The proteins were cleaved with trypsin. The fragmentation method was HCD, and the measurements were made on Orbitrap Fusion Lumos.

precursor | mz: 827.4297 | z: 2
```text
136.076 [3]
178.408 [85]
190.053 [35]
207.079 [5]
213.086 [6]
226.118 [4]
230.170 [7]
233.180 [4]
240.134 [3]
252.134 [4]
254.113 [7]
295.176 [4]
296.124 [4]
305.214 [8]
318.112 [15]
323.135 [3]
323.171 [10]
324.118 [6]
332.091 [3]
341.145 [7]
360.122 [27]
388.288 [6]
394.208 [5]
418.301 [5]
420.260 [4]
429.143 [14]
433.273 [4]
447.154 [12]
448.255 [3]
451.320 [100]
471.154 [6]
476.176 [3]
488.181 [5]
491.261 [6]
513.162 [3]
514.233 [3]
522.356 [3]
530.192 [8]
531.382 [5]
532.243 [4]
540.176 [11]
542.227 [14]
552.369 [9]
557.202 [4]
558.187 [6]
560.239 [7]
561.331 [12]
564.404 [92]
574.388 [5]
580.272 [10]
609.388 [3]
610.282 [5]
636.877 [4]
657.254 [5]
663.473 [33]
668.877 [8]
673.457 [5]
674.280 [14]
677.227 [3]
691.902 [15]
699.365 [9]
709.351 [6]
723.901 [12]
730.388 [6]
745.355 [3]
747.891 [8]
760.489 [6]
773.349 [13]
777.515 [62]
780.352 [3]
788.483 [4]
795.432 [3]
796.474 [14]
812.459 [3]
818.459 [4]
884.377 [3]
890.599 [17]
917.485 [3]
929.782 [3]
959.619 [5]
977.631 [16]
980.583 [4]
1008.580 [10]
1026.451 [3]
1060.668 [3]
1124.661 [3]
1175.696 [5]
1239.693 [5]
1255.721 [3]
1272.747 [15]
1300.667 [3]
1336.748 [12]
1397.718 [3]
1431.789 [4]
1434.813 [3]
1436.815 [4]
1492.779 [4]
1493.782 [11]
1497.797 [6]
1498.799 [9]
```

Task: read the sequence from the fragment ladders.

The precursor appears at m/z 827.4297 with charge 2+; its neutral mass is 1652.845 Da.

For the y series, read from the C-terminus and start from water plus a proton (19.018):
y1 451.320: +432.302 = K(+304.21)
y2 564.404: +113.084 = L/I
y3 663.473: +99.069 = V
y4 777.515: +114.042 = N
y5 890.599: +113.084 = L/I
y6 977.631: +87.032 = S
y7 1124.661: +147.030 = M(+15.99)
y8 1239.693: +115.032 = D
y9 1336.748: +97.055 = P
Subtracting the last y ion from MH+: 317.10 = possibly M + W

From the N-terminus, the b series, with one proton (1.007) as its origin:
b1 190.053: +189.046 = M(+15.99) with the terminal +42.01
b2 318.112: +128.059 = Q
b4 530.192: +212.080 = possibly D + P
b5 677.227: +147.035 = M(+15.99)

Peptide match (+42.01)-M(+15.99)QPDM(+15.99)SLNVIK(+304.21); calc. mass 1652.844 Da. The steps do not tell L from I, so the letters chosen there are not shown by the ladders.

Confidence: 0.99
What each peak is: 451.320 is y1+ +K(+304.21); 564.404 is y2+ +I; 663.473 is y3+ +V; 777.515 is y4+ +N; 890.599 is y5+ +L; 977.631 is y6+ +S; 1124.661 is y7+ +M(+15.99); 1239.693 is y8+ +D; 1336.748 is y9+ +P; 668.877 is y9++; 190.053 is b1+ +(+42.01)-M(+15.99); 318.112 is b2+ +Q; 530.192 is b4+ +PD; 677.227 is b5+ +M(+15.99); 760.489 is y4-NH3+; 959.619 is y6-H2O+; 1060.668 is y7-CH4SO+; 1175.696 is y8-CH4SO+; 1272.747 is y9-CH4SO+; 636.877 is y9-CH4SO++; 723.901 is y10-H2O++; 254.113 is b2-CH4SO+; 513.162 is b4-NH3+; 1026.451 is b9-CH4SO+; 795.432 is precursor-CH4SO++; 213.086 is int(PD); 226.118 is int(QP); 341.145 is int(QPD); 360.122 is int(PDM(+15.99)); 447.154 is int(PDM(+15.99)S); 488.181 is int(QPDM(+15.99)); 560.239 is int(PDM(+15.99)SL); 674.280 is int(PDM(+15.99)SLN); 305.214 is whole tag